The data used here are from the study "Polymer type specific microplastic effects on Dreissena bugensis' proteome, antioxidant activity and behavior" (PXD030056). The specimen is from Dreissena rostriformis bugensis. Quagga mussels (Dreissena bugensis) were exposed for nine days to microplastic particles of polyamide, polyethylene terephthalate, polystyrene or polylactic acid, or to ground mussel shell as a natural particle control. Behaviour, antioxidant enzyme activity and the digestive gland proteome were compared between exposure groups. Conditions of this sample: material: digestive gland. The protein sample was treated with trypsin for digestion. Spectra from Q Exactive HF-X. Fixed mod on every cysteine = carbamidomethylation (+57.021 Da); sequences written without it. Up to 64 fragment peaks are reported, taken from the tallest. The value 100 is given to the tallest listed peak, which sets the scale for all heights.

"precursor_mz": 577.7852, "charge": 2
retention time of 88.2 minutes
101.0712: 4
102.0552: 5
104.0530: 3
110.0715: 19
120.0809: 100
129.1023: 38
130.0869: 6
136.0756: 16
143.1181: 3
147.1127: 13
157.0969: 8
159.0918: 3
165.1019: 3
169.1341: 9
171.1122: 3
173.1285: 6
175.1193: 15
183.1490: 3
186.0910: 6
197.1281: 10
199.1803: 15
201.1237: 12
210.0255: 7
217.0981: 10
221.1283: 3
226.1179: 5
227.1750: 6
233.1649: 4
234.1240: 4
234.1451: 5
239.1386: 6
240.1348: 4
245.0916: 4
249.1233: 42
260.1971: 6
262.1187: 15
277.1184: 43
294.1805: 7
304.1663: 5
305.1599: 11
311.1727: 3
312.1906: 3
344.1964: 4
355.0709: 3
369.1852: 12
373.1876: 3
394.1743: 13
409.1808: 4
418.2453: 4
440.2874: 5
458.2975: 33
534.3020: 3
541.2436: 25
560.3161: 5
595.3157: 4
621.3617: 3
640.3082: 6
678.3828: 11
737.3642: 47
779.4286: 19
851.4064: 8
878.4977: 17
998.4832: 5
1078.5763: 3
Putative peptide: GVFNPVFCSK
Confidence: 0.99
Alternative assignments: nothing close
Modified residues: only the fixed ones
Formula: C53H79N13O14S
Theoretical neutral mass: 1153.5590 Da
Precursor mass error: -2.7 ppm
Share of listed intensity explained: 41%
From protein: Uncharacterized protein (DPMN_037518, A0A9D4RME7)
Ion assignments:
101.0712: 4 = unknown
102.0552: 5 = unknown
104.0530: 3 = unknown
110.0715: 19 = unknown
120.0809: 100 = imm(F)
129.1023: 38 = a2
130.0869: 6 = y1-NH3
136.0756: 16 = unknown
143.1181: 3 = unknown
147.1127: 13 = y1
157.0969: 8 = b2
159.0918: 3 = unknown
165.1019: 3 = unknown
169.1341: 9 = unknown
171.1122: 3 = unknown
173.1285: 6 = unknown
175.1193: 15 = unknown
183.1490: 3 = unknown
186.0910: 6 = unknown
197.1281: 10 = unknown
199.1803: 15 = unknown
201.1237: 12 = unknown
210.0255: 7 = unknown
217.0981: 10 = unknown
221.1283: 3 = unknown
226.1179: 5 = unknown
227.1750: 6 = unknown
233.1649: 4 = unknown
234.1240: 4 = unknown
234.1451: 5 = y2
239.1386: 6 = unknown
240.1348: 4 = unknown
245.0916: 4 = unknown
249.1233: 42 = unknown
260.1971: 6 = unknown
262.1187: 15 = unknown
277.1184: 43 = unknown
294.1805: 7 = unknown
304.1663: 5 = b3
305.1599: 11 = unknown
311.1727: 3 = int(NPV)
312.1906: 3 = unknown
344.1964: 4 = int(PVF)
355.0709: 3 = unknown
369.1852: 12 = y6²⁺
373.1876: 3 = unknown
394.1743: 13 = y3
409.1808: 4 = unknown
418.2453: 4 = unknown
440.2874: 5 = unknown
458.2975: 33 = unknown
534.3020: 3 = unknown
541.2436: 25 = y4
560.3161: 5 = unknown
595.3157: 4 = unknown
621.3617: 3 = unknown
640.3082: 6 = y5
678.3828: 11 = unknown
737.3642: 47 = y6
779.4286: 19 = unknown
851.4064: 8 = y7
878.4977: 17 = unknown
998.4832: 5 = y8
1078.5763: 3 = unknown
Apparently also in the isolation window: FEVTGYPTLK, charge 2, m/z 577.81; its peaks: y2 260.1971, b2 277.1184, y4 458.2975, y5 621.3617, y6 678.3828, y7 779.4286, y8 878.4977